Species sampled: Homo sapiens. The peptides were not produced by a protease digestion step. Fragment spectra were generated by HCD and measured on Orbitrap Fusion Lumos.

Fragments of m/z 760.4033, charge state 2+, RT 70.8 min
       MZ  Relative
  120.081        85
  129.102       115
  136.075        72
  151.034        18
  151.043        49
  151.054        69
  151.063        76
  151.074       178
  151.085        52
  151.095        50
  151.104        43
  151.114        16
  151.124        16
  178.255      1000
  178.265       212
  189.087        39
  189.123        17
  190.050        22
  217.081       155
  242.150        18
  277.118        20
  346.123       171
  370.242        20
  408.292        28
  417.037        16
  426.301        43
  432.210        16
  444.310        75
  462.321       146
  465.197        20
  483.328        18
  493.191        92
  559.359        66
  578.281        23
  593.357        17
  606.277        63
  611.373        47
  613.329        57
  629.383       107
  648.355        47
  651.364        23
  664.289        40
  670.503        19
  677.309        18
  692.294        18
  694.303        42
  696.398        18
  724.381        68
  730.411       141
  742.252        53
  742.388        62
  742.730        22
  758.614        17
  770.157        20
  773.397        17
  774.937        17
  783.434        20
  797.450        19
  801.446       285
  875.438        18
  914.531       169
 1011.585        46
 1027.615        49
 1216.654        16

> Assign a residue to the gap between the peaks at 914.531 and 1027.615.
The two peaks differ by 113.084; this matches leucine or isoleucine (L/I), residue mass 113.084.

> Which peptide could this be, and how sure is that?
SEEFLIAGKLQDGL, probability 99%

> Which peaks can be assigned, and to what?
120.08 is imm(F) | 189.09 is a2 | 189.12 is y2 | 217.08 is b2 | 242.15 is internal-IAG | 346.12 is b3 | 370.24 is internal-KLQ | 432.21 is y4 | 465.20 is a4 | 493.19 is b4 | 578.28 is a5 | 606.28 is b5 | 730.41 is y7 | 783.43 is y8-H2O | 801.45 is y8 | 914.53 is y9 | 1027.62 is y10 | 1216.65 is b11

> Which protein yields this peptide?
Metalloproteinase inhibitor 1 (TIMP1, P01033), residues 103 to 116.

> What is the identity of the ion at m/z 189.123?
The signal at m/z 189.123 is annotated y2: the last 2 residues (GL), charge 1+.

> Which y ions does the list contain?
y2, y4, y7, y8, y9 and y10.